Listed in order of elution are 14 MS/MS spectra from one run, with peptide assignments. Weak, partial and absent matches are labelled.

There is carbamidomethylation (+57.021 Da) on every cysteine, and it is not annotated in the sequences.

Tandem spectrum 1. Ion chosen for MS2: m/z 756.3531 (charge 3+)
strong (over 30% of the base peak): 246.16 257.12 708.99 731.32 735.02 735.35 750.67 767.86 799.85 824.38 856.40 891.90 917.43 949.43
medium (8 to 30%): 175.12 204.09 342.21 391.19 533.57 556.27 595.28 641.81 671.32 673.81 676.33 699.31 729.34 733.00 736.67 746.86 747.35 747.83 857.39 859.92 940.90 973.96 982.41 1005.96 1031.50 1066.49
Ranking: {"AANLDAIHDTVHEM[Dioxidation]ARDEAR": "doubtful"}
Peak annotations: 175.12 [y1], 246.16 [y2], 257.12 [b3], 556.27 [b6], 673.81 [y11^2+], 708.99 [y18^3+], 731.32 [y12^2+], 750.67 [prec-NH3^3+], 799.85 [y13^2+], 856.40 [y14^2+], 891.90 [y15^2+], 940.90 [y16-NH3^2+], 949.43 [y16^2+], 1005.96 [y17^2+]

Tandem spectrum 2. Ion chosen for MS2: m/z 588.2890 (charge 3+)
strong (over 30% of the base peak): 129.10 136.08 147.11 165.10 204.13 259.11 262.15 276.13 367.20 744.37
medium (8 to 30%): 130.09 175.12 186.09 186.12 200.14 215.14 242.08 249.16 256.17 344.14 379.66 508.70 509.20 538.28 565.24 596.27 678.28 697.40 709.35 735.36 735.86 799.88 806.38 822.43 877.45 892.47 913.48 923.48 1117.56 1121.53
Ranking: none found

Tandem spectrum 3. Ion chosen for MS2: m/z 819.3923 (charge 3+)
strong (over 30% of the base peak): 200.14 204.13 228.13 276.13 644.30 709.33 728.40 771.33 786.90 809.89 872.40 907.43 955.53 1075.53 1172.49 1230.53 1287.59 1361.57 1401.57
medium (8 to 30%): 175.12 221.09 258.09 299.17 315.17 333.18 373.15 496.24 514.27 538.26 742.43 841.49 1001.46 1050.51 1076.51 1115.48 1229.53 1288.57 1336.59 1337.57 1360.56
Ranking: {"NIAKPAFVNVNDGTNEGM[Oxidation]AYEGK with an M+1 precursor": "confident"}
Peak annotations: 200.14 [a2], 204.13 [y2], 228.13 [b2], 299.17 [b3], 315.17 [y3-H2O], 333.18 [y3], 496.24 [y4], 742.43 [b7], 771.33 [y7], 841.49 [b8], 955.53 [b9], 1115.48 [y10], 1172.49 [y11], 1401.57 [y13]

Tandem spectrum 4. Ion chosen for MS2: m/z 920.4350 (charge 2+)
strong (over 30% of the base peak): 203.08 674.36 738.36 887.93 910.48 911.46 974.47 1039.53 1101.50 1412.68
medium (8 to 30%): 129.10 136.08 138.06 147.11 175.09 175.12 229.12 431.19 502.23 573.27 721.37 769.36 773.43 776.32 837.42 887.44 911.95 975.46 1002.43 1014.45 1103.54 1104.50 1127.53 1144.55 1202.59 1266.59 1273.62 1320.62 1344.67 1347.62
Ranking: {"AMVEAAYEHVGPVYM[Oxidation]R with an M+1 precursor": "fairly confident", "AMVEAAYEHVGP[Oxidation]VYMR with an M+1 precursor": "doubtful"}
Peak annotations (first sequence): 136.08 [Imm-Y], 175.09 [a2], 175.12 [y1], 203.08 [b2], 229.12 [VE internal], 431.19 [b4], 502.23 [b5], 573.27 [b6], 674.36 [y6-CH4SO], 738.36 [y6], 769.36 [y13^2+], 837.42 [y7], 887.93 [prec-CH4SO^2+], 910.48 [y8-CH4SO], 974.47 [y8], 1002.43 [b9], 1039.53 [y9-CH4SO], 1101.50 [b10], 1103.54 [y9], 1202.59 [y10-CH4SO], 1266.59 [y10], 1273.62 [y11-CH4SO], 1320.62 [y11-NH3], 1344.67 [y12-CH4SO]

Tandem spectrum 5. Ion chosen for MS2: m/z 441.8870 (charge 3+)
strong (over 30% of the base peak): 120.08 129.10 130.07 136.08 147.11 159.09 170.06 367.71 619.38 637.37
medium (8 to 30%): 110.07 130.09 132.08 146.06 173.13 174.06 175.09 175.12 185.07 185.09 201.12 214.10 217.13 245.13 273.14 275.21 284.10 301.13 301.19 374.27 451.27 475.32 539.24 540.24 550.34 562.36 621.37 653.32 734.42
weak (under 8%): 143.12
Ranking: {"WNWW[Dioxidation]GSTVKK": "tentative", "WNW[Dioxidation]WGSTVKK": "tentative"}
Peak annotations (first sequence): 129.10 [y1-H2O], 130.09 [y1-NH3], 147.11 [y1], 159.09 [Imm-W], 273.14 [a2], 275.21 [y2], 284.10 [b2-NH3], 301.13 [b2], 301.19 [y6-H2O^2+], 374.27 [y3], 475.32 [y4], 562.36 [y5], 619.38 [y6]

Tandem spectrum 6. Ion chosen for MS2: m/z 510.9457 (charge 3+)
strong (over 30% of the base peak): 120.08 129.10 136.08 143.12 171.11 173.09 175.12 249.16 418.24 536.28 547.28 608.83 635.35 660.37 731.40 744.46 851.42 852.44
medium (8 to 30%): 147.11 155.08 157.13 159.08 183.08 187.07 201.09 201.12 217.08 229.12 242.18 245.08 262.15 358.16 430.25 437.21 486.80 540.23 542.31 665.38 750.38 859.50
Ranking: {"EALDELKAIEGVSR with an M+1 precursor": "confident"}
Peak annotations: 159.08 [EG-CO internal], 173.09 [a2], 175.12 [y1], 183.08 [b2-H2O], 187.07 [EG internal], 201.09 [b2], 201.12 [LD-CO internal], 217.08 [DE-CO internal], 229.12 [LD internal], 242.18 [LK internal], 245.08 [DE internal], 262.15 [y2], 358.16 [LDE internal], 418.24 [y4], 430.25 [y8^2+], 486.80 [y9^2+], 540.23 [b5-H2O], 542.31 [y10-H2O^2+], 547.28 [y5], 608.83 [y11^2+], 660.37 [y6], 665.38 [y12^2+], 731.40 [y7], 852.44 [b8-H2O], 859.50 [y8]

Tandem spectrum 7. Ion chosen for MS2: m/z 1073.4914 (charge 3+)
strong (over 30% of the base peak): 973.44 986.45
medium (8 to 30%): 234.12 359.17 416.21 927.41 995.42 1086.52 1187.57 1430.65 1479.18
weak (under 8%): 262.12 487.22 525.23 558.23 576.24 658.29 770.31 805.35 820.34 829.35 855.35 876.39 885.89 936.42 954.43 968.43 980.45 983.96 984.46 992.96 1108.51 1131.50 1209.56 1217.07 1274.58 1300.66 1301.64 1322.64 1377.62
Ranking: {"NFPPSQDASGDLYTTSSQLTLPATQCPDGK with a sodium ion in place of a proton (+21.982 Da); the site is not settled": "tentative"}
Peak annotations: 234.12 [a2], 262.12 [b2], 359.17 [b3], 416.21 [y4], 487.22 [y9^2+], 525.23 [PPSQD internal], 558.23 [y5-H2O], 576.24 [y5], 805.35 [y7], 876.39 [y8], 973.44 [y9], 986.45 [y28^3+], 1086.52 [y10], 1187.57 [y11], 1217.07 [y23^2+], 1274.58 [y24^2+], 1300.66 [y12], 1430.65 [y27^2+], 1479.18 [y28^2+]

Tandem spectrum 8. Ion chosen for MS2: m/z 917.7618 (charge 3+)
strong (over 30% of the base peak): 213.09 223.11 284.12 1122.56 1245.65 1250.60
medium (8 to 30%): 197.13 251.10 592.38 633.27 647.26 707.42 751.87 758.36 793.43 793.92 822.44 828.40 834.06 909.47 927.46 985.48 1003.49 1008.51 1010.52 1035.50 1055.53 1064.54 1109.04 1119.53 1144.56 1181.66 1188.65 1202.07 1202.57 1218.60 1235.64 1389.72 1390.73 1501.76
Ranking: {"SYPDAFTDLKDM[Oxidation]DINWDDFGKLK with an M+1 precursor": "confident"}
Peak annotations: 213.09 [PD internal], 223.11 [a2], 251.10 [b2], 284.12 [PDA internal], 592.38 [y5], 707.42 [y6], 822.44 [y7], 834.06 [y21^3+], 927.46 [y15^2+], 1008.51 [y8], 1035.50 [y17^2+], 1109.04 [y18^2+], 1122.56 [y9], 1144.56 [y19^2+], 1202.07 [y20^2+], 1202.57 [y20^2+ isotope], 1218.60 [y21-CH4SO^2+], 1235.64 [y10], 1250.60 [y21^2+]

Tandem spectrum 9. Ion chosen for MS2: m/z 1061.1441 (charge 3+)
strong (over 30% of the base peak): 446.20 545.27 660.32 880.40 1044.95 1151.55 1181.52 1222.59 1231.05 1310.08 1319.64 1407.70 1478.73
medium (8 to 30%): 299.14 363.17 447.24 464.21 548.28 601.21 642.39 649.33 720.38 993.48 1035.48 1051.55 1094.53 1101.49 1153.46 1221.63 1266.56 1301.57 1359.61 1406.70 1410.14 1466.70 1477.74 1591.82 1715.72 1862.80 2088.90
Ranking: {"FSQTVSAVCLPSADDDFPAGTLCATTGWGK with a sodium ion in place of a proton (+21.982 Da); the site is not settled": "fairly confident"}
Peak annotations: 363.17 [b3], 446.20 [b4-H2O], 447.24 [y4], 464.21 [b4], 545.27 [b5-H2O], 548.28 [y5], 649.33 [y6], 660.32 [y13^2+], 720.38 [y7], 880.40 [y8], 993.48 [y9], 1044.95 [y20^2+], 1094.53 [y10], 1101.49 [y21^2+], 1151.55 [y11], 1181.52 [y22^2+], 1222.59 [y12], 1231.05 [y23^2+], 1266.56 [y24^2+], 1301.57 [y25-NH3^2+], 1310.08 [y25^2+], 1319.64 [y13], 1359.61 [y26^2+], 1410.14 [y27^2+], 1466.70 [y14], 1715.72 [b16], 1862.80 [b17], 2088.90 [y20]

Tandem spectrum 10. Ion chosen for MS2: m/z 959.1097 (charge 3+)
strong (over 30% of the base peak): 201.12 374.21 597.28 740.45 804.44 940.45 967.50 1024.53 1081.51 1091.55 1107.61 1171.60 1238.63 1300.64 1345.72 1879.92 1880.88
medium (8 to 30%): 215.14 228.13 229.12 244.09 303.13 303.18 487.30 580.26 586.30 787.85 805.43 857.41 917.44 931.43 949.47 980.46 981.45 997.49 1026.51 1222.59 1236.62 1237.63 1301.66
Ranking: {"GQGPAWSNSLFEDNAEFGYGM[Oxidation]LLAQR with an M+1 precursor": "fairly confident"}
Peak annotations: 201.12 [SL internal], 303.18 [y2], 374.21 [y3], 487.30 [y4], 580.26 [b6-NH3], 586.30 [y10^2+], 597.28 [b6], 804.44 [y7], 967.50 [y8], 980.46 [b10-H2O], 981.45 [b10-NH3], 1024.53 [y9], 1171.60 [y10], 1300.64 [y11]

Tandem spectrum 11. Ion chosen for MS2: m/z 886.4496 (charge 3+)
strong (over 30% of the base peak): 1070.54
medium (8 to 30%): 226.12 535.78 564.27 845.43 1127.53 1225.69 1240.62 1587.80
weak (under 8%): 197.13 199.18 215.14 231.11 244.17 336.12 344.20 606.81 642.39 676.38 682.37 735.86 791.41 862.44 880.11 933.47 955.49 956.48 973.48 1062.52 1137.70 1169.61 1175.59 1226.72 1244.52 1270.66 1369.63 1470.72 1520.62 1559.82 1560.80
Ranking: {"IENQQGIDNIDEIIEAADGIM[Oxidation]IAR": "fairly confident"}
Peak annotations: 215.14 [a2], 676.38 [y6], 791.41 [y7], 845.43 [y8-NH3], 862.44 [y8], 933.47 [y9], 1062.52 [y10], 1175.59 [y11], 1270.66 [y12-H2O], 1369.63 [b12]

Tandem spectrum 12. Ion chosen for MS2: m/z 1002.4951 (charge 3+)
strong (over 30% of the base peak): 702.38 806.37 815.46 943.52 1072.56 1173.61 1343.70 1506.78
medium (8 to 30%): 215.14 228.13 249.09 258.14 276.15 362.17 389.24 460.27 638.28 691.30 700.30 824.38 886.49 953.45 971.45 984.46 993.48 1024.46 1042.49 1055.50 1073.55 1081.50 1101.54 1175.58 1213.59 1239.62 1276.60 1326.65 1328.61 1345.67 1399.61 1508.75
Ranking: {"M[Oxidation]TLFESVFAGNDAVYGLTEGAINQAIEK with an M+1 precursor": "confident"}
Peak annotations: 215.14 [TL internal], 228.13 [IN internal], 249.09 [b2], 258.14 [y2-H2O], 276.15 [y2], 362.17 [b3], 389.24 [y3], 460.27 [y4], 638.28 [b5], 702.38 [y6], 806.37 [b7-H2O], 815.46 [y7], 824.38 [b7], 886.49 [y8], 943.52 [y9], 953.45 [b8-H2O], 971.45 [b8], 1024.46 [b9-H2O], 1042.49 [b9], 1072.56 [y10], 1081.50 [b10-H2O], 1173.61 [y11], 1175.58 [y23-NH3^2+], 1239.62 [y24-H2O^2+], 1343.70 [y13], 1399.61 [b13], 1506.78 [y14]

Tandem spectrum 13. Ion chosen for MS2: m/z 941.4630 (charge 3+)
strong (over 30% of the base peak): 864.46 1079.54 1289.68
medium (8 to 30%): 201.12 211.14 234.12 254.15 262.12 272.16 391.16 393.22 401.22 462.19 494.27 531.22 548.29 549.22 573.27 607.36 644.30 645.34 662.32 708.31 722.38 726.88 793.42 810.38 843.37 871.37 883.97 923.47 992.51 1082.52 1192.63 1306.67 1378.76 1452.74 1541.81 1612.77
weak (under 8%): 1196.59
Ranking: {"NFEASIPVGFFCYPISQAADITAFR with an M+1 precursor": "confident"}
Peak annotations: 201.12 [SI internal], 211.14 [IP internal], 234.12 [a2], 254.15 [PVG internal], 262.12 [b2], 272.16 [ASI internal], 391.16 [b3], 393.22 [y3], 401.22 [PVGF internal], 462.19 [b4], 494.27 [y4], 531.22 [b5-H2O], 548.29 [PVGFF internal], 607.36 [y5], 644.30 [b6-H2O], 645.34 [y12^2+], 662.32 [b6], 708.31 [PVGFFC internal], 722.38 [y6], 726.88 [y13^2+], 793.42 [y7], 864.46 [y8], 992.51 [y9], 1079.54 [y10], 1192.63 [y11], 1289.68 [y12], 1452.74 [y13], 1612.77 [y14]

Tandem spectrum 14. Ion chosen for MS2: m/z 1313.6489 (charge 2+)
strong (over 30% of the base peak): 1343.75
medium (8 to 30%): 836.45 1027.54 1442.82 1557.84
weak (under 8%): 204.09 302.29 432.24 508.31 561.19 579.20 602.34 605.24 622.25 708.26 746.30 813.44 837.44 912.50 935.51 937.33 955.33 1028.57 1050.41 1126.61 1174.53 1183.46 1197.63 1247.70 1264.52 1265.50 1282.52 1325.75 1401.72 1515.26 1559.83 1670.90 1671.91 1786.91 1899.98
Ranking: {"DSMSGTFNDIDVPPTLVSFAVDVAK with an M+1 precursor": "fairly confident"}
Peak annotations: 432.24 [y4], 508.31 [PPTLV internal], 561.19 [b6-H2O], 579.20 [b6], 602.34 [y6], 708.26 [b7-H2O], 836.45 [y8], 935.51 [y9], 937.33 [b9-H2O], 955.33 [b9], 1050.41 [b10-H2O], 1183.46 [b11], 1264.52 [b12-H2O], 1265.50 [b12-NH3], 1282.52 [b12], 1325.75 [y13-H2O], 1343.75 [y13], 1442.82 [y14], 1557.84 [y15], 1670.90 [y16], 1671.91 [y16 isotope], 1899.98 [y18]

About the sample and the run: Protein digestion was performed with trypsin.